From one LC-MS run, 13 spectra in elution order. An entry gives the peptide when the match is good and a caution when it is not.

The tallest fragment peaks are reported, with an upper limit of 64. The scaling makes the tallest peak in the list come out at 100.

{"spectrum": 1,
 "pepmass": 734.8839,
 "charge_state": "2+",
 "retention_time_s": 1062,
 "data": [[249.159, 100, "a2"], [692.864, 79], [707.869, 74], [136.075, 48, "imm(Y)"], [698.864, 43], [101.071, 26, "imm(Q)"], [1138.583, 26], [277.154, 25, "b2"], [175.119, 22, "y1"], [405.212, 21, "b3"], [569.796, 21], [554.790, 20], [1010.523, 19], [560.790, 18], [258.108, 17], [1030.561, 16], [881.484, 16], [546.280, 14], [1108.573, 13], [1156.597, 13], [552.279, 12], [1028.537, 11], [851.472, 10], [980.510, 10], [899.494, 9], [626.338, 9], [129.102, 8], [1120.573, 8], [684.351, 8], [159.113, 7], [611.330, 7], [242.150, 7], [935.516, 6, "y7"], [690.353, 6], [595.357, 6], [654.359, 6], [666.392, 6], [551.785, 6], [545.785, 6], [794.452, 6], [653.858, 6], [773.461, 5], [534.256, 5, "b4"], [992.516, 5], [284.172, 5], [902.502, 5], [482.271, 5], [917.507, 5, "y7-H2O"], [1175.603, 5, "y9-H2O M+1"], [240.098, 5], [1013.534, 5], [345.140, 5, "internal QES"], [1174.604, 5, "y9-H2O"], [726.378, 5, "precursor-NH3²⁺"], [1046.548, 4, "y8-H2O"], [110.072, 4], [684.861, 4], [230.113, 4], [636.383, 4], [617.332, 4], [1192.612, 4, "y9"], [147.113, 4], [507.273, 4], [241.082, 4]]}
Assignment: YIQESQALAK[+162.0528]R [40%]

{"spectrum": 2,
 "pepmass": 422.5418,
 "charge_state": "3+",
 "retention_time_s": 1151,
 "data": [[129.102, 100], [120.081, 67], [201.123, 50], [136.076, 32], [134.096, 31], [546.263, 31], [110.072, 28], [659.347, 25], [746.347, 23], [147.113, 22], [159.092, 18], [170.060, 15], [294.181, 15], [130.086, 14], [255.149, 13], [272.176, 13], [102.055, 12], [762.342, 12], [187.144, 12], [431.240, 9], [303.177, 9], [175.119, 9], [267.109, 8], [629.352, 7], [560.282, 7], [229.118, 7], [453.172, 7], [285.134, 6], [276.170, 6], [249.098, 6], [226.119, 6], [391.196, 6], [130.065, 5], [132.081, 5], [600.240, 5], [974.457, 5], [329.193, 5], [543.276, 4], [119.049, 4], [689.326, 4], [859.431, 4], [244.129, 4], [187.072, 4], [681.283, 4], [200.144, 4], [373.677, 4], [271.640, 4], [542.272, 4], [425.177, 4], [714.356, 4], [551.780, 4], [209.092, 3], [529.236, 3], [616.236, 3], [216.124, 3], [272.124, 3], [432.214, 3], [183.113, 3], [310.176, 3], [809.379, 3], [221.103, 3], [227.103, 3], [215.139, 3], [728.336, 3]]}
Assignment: no peptide assigned

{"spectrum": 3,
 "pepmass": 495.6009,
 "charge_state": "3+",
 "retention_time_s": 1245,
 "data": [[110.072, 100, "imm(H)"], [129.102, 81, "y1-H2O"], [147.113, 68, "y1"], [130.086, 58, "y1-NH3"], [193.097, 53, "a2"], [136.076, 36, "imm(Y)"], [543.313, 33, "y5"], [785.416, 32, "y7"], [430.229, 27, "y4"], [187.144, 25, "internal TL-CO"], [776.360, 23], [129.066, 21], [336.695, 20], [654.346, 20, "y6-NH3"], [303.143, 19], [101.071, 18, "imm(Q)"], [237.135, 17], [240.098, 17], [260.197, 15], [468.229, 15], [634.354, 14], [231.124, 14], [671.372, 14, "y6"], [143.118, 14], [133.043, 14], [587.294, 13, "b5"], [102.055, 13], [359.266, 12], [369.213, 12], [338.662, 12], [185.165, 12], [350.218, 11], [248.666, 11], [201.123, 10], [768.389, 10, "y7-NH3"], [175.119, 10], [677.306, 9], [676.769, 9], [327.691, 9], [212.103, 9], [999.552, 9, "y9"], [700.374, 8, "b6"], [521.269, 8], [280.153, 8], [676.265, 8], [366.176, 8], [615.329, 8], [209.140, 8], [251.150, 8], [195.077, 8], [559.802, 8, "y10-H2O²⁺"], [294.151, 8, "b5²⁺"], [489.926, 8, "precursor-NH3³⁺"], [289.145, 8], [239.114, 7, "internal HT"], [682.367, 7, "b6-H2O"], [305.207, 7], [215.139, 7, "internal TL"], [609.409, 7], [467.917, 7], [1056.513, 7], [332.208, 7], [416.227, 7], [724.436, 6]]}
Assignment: GYKHTLNQID[-18.0106]SVK [60%]; or GYKHTLNQIDS[-18.0106]VK [30%]
Localization is not certain.

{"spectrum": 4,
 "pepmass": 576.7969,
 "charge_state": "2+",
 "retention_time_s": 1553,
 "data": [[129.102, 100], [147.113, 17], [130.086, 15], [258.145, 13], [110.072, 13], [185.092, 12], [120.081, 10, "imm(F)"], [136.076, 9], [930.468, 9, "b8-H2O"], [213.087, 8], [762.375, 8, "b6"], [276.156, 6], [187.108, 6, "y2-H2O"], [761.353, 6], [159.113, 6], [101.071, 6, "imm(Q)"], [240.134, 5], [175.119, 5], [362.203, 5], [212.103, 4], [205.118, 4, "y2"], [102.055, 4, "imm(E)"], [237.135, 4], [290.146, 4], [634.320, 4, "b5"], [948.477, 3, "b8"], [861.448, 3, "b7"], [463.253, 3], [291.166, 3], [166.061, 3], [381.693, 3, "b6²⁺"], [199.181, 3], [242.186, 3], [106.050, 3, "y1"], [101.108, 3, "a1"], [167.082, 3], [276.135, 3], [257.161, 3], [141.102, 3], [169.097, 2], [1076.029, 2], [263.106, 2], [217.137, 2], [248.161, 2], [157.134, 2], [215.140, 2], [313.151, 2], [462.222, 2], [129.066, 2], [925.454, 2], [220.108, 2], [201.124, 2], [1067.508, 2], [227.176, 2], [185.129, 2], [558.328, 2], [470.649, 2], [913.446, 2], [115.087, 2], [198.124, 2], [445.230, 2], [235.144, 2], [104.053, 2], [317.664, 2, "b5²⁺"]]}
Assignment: KTEQFQVSVS [75%]

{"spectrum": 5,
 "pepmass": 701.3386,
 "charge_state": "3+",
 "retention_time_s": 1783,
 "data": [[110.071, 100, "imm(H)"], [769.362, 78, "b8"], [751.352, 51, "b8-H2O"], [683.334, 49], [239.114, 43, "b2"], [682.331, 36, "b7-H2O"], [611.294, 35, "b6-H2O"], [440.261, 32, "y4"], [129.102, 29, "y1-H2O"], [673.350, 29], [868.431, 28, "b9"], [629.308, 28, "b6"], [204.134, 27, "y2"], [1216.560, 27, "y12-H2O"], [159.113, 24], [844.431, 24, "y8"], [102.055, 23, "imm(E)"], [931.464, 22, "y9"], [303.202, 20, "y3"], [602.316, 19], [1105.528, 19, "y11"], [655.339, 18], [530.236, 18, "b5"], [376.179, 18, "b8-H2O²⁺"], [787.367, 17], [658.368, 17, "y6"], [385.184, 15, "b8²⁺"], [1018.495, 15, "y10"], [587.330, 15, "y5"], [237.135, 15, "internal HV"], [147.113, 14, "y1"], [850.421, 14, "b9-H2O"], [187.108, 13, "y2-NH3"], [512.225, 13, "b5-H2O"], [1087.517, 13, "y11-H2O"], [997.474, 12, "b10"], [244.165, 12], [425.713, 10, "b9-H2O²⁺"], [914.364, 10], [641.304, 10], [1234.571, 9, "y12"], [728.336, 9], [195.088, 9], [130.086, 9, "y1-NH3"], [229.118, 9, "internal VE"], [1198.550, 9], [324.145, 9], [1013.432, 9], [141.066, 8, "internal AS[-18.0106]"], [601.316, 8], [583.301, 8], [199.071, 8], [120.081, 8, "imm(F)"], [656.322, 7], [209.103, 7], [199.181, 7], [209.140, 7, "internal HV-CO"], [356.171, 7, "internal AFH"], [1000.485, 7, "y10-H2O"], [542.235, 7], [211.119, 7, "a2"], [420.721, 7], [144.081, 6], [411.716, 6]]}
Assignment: HTFSGVAS[-18.0106]VESSSGEAFHVGK [55%]; or HTFS[-18.0106]GVASVESSSGEAFHVGK [20%]
Localization is not certain.

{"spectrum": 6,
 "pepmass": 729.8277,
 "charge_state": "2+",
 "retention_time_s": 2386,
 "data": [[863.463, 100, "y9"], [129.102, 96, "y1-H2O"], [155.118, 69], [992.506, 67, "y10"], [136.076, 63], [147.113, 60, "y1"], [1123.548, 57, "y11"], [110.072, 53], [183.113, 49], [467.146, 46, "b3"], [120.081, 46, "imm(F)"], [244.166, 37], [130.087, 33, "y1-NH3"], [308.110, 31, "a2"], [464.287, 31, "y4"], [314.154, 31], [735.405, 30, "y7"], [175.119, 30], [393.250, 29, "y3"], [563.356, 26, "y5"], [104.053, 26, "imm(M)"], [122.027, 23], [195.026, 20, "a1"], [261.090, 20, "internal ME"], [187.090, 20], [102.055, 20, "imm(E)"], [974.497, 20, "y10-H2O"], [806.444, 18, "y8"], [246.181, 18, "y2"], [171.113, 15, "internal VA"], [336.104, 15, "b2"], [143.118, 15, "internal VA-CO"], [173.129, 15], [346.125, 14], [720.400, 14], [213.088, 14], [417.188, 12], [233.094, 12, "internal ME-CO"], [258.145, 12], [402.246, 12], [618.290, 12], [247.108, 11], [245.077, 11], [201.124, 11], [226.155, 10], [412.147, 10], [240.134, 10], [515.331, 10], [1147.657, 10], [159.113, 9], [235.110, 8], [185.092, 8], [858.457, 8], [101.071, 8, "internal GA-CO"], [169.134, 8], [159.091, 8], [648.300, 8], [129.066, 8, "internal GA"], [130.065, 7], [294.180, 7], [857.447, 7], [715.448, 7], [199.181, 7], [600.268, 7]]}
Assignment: C[+119.0041]LMEGAGDVAFVK [85%]
Calculated mass: 1457.6353 Da

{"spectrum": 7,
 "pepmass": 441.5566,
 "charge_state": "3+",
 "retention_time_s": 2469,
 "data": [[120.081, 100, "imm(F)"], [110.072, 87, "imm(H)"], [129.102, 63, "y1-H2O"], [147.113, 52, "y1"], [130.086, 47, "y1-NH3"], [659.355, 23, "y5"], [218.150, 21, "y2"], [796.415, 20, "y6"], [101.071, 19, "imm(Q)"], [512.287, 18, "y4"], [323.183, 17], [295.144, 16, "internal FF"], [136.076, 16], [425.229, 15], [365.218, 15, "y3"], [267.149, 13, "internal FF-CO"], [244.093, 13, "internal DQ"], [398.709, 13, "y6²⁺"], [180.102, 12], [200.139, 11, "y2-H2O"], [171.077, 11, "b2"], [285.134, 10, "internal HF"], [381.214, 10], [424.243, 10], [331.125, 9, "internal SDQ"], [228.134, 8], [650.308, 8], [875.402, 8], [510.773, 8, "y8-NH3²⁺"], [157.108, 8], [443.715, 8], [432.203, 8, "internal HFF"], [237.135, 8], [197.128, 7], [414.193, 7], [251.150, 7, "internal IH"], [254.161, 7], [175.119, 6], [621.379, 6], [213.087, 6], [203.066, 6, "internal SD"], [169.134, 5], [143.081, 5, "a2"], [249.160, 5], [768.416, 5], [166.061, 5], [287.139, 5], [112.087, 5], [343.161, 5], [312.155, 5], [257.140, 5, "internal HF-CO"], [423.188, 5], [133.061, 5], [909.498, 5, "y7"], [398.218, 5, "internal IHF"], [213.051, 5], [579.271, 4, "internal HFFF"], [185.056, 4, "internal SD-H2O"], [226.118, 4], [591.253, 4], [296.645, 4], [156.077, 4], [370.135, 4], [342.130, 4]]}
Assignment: T[-18.0106]SDQIHFFFAK [40%]; or TS[-18.0106]DQIHFFFAK [30%]; or TSD[-18.0106]QIHFFFAK [15%]
Localization is not certain.

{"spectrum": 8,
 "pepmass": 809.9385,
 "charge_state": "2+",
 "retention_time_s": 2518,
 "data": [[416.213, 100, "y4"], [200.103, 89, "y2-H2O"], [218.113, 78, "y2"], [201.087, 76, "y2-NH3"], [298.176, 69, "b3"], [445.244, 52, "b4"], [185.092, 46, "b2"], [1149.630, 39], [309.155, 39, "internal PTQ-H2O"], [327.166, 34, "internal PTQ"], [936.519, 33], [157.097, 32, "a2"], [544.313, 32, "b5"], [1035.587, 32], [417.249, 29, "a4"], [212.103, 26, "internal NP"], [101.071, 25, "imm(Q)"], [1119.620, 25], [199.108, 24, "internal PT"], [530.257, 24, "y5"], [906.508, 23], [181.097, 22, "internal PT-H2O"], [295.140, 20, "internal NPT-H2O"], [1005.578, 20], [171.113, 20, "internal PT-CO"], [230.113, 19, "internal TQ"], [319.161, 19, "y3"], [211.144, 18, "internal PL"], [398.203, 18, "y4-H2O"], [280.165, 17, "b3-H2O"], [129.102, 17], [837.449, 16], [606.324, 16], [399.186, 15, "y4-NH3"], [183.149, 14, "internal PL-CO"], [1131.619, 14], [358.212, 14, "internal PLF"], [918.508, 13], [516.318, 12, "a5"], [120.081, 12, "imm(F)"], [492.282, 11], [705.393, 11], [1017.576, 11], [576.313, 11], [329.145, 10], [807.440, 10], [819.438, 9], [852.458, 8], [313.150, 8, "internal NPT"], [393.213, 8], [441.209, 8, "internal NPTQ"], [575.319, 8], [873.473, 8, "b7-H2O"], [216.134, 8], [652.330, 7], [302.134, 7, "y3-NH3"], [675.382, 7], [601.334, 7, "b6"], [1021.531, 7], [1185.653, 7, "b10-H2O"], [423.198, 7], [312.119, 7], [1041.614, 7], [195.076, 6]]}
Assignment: SPLFVGK[+162.0528]VVNPTQA [90%]
Calculated mass: 1617.8614 Da

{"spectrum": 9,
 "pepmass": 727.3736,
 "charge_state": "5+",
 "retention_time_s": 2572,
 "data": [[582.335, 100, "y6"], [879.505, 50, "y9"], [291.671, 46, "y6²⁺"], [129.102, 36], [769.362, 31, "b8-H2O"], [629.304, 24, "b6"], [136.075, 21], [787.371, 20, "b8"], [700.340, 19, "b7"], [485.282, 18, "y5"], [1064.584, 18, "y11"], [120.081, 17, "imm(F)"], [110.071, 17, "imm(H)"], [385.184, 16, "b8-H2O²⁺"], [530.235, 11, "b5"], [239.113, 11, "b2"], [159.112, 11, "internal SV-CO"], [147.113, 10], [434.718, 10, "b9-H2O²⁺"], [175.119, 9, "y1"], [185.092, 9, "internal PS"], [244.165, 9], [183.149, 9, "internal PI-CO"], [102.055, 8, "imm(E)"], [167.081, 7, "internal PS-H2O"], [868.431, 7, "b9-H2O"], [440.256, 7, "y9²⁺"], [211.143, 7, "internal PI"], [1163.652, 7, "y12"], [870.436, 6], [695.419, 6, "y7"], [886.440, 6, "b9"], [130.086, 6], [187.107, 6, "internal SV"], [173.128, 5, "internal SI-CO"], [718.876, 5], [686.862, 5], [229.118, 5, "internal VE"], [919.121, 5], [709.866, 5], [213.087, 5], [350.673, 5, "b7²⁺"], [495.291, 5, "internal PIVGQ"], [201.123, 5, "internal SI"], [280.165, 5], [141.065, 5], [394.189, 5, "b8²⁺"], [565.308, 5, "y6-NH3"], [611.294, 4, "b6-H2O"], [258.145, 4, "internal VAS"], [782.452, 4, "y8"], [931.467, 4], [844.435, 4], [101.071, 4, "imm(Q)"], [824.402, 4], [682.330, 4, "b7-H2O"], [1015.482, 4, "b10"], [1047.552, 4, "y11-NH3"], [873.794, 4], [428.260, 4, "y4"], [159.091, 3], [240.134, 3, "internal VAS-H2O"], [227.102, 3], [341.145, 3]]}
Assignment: HTFSGVASVESSSGEAFHVGK[+57.0215]TPIVGQPSIPGGPVR [15%]; or HTFSGVASVESSSGEAFH[+57.0215]VGKTPIVGQPSIPGGPVR [15%]
Localization is not certain.

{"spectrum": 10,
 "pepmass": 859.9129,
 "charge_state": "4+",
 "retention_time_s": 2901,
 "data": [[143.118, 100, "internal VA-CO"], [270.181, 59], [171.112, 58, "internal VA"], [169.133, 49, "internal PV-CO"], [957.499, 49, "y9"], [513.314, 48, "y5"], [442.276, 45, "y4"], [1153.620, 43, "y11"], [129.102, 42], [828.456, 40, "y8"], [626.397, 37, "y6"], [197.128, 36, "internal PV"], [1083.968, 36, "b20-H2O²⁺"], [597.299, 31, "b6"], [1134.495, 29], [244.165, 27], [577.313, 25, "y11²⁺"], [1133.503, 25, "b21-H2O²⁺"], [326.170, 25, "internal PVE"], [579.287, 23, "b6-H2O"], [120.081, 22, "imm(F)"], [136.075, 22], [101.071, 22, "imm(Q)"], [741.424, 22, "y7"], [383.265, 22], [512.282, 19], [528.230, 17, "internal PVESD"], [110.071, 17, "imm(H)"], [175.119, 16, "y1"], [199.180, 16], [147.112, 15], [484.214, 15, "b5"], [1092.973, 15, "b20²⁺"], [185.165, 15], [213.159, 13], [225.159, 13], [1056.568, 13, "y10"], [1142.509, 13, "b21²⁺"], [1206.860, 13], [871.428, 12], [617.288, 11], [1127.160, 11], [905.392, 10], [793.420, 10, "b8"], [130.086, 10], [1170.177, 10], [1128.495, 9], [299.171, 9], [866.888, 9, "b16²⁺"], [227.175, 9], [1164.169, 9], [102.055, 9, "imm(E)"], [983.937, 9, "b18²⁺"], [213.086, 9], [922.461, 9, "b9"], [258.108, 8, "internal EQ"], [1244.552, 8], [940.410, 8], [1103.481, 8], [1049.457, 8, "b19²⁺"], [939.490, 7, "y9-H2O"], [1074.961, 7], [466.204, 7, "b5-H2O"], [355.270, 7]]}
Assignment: SGTHTLPVEQGDMQGH[+57.0215]FSMSVPVESDIAPVAR [55%]; or SGTHTLPVEQGDM[+57.0215]QGHFSMSVPVESDIAPVAR [10%]
Localization is not certain.

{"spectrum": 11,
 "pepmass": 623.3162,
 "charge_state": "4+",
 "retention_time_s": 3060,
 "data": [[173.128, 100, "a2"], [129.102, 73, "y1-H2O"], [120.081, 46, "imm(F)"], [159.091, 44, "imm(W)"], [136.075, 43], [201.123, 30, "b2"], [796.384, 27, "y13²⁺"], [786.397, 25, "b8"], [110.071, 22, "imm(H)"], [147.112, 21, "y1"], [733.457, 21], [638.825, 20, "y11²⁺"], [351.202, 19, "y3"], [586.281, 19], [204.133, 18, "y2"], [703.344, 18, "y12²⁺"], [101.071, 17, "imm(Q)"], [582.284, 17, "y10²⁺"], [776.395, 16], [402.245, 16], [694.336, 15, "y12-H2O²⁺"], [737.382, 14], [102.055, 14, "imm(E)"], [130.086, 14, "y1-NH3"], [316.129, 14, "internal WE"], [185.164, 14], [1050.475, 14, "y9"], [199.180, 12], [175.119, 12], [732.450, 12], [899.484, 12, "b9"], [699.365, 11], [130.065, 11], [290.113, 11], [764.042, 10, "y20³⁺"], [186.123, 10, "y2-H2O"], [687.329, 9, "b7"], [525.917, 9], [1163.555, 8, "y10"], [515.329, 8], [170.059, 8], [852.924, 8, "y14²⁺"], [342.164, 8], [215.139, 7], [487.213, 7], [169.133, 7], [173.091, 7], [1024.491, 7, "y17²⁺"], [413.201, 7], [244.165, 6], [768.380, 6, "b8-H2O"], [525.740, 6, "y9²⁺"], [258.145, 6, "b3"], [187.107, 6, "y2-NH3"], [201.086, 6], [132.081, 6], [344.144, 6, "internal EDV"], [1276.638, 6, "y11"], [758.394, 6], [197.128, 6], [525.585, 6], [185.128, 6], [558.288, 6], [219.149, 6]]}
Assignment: TVGGKEDVIWELLN[-17.0265]HAQEHFGK [45%]; or TVGGKEDVIWELLNHAQ[-17.0265]EHFGK [25%]
Localization is not certain.

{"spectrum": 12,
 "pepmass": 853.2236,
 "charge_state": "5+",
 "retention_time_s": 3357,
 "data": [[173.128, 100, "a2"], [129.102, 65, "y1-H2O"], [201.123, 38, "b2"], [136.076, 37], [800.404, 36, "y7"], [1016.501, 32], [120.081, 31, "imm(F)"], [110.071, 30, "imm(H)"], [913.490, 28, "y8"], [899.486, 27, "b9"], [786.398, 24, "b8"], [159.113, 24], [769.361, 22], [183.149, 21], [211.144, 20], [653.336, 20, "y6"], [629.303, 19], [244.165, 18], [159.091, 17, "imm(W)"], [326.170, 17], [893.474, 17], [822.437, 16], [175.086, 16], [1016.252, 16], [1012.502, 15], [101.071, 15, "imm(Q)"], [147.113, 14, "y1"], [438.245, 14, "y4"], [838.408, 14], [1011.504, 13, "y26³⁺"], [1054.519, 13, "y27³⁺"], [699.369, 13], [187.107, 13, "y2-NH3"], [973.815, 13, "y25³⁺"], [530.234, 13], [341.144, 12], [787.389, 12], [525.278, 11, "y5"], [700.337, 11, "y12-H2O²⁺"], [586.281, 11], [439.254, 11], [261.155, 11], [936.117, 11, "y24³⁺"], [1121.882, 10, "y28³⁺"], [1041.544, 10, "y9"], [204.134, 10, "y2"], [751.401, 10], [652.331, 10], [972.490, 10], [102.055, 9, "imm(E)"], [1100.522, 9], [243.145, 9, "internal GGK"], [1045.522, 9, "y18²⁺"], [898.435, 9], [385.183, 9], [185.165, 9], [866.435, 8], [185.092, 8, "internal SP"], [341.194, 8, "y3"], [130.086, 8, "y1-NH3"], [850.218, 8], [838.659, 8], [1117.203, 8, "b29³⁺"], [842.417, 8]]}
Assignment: TVGGKEDVIW[+15.9949]ELLNHAQEHFGKDKPDNFQLFQSPHGK [20%]; or TVGGKEDVIWELLNH[+15.9949]AQEHFGKDKPDNFQLFQSPHGK [5%]; or TVGGKEDVIWELLNHAQEH[+15.9949]FGKDKPDNFQLFQSPHGK [5%]
Localization is not certain.

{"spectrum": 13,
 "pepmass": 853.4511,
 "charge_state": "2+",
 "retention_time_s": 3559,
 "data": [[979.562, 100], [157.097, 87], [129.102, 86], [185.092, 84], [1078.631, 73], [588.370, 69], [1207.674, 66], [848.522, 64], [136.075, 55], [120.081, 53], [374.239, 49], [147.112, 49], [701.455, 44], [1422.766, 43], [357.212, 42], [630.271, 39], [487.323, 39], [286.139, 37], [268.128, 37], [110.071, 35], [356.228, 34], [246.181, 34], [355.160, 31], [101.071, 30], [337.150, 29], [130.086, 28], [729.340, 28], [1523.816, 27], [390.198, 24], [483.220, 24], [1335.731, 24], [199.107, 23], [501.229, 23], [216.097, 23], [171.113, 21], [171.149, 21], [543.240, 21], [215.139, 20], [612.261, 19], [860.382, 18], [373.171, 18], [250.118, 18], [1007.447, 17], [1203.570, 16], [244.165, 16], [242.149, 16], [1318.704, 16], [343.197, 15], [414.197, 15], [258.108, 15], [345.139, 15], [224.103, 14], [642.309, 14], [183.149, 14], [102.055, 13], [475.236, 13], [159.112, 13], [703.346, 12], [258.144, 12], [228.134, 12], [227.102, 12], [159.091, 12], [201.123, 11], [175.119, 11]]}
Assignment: no confident match

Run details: Organisms in this study: Homo sapiens and Mycobacterium tuberculosis H37Rv. Experimental condition: material: exhaled breath condensate; extract: total protein, trypsin digest. Proteolysis was carried out with trypsin. For these measurements the instrument was Q Exactive HF-X.